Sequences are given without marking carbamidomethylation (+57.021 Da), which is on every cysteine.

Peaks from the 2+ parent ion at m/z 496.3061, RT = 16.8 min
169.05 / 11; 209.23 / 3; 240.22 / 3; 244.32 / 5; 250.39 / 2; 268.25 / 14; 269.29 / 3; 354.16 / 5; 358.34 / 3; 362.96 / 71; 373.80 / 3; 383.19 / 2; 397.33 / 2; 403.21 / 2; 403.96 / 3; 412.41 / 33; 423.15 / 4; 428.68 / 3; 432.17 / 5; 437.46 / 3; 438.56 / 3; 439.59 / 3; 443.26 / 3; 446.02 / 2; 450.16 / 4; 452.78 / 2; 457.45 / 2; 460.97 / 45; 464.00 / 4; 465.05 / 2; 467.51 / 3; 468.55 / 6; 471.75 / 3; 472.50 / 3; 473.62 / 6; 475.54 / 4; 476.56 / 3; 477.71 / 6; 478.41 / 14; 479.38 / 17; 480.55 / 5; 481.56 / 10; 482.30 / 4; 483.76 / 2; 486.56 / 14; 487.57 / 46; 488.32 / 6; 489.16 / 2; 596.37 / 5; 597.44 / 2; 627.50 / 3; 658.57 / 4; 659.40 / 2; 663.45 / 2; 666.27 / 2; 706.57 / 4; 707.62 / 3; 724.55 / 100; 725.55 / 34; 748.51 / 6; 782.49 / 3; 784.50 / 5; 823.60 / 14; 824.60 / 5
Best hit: APVPVR(+14.02)GGPK
Conf.: 0.99
Not ruled out: none
PTMs: methylation on R6; Elemental formula: C45H78N14O11; Error: +0.2 ppm; Explained intensity: 66%; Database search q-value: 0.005; Source protein: Interleukin enhancer-binding factor 3 (ILF3, Q12906); Residues: 604-613; Taxon: Homo sapiens; Precursor neutral mass: 990.598 Da; Order taken from the database: V5-R6, P9-K10
Ions assigned: 169.05 b2 | 240.22 a3 | 244.32 y2 | 268.25 b3 | 358.34 y4 | 362.96 y7^2 | 412.41 y8^2 | 460.97 y9^2 | 487.57 precursor-18^2 | 627.50 y6 | 724.55 y7 | 725.55 y7+i | 748.51 b8 | 823.60 y8 | 824.60 y8+i

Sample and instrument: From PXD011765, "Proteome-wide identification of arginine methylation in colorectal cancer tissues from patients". The biological source of the sample is Homo sapiens. Pooled tumour tissue lysed in urea, reduced, alkylated, trypsin digested, C18 desalted; PTMScan MMA or ADMA motif antibody enrichment; nanoLC C18 120-min gradient, LTQ Orbitrap Velos top-20 data-dependent CID. Sample conditions: material: colon tumour tissue, pooled from 10 patients; clinical group: colorectal cancer stage II and III. Protease used: trypsin. Instrument: LTQ Orbitrap Velos, CID. Expect fragment mass errors of up to 0.5 m/z.